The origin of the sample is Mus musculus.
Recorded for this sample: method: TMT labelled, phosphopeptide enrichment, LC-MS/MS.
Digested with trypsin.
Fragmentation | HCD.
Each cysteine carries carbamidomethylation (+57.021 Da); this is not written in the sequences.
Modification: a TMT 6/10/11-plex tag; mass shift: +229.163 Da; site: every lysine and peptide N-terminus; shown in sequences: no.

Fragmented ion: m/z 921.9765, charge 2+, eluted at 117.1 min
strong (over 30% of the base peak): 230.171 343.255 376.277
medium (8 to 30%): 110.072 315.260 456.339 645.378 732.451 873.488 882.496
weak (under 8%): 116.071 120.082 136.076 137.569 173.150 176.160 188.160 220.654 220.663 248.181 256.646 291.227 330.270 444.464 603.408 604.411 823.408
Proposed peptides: {"LLFEGAGS[+79.9663]NPGDK": "99%"}
Modified residues: phosphorylation on S8 | Elemental formula: C73[13C]8H130N17[15N]2O27P | Monoisotopic mass: 1841.9330 Da | Precursor mass error: +2.9 ppm | Explained intensity: 68% | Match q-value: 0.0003 | Neutral mass: 1841.938 Da
Annotation: 120.08: immonium F; 230.17: whole tag; 315.26: a(1); 343.26: b(1); 376.28: y(1); 456.34: b(2); 603.41: b(3); 645.38: y(4); 732.45: b(4)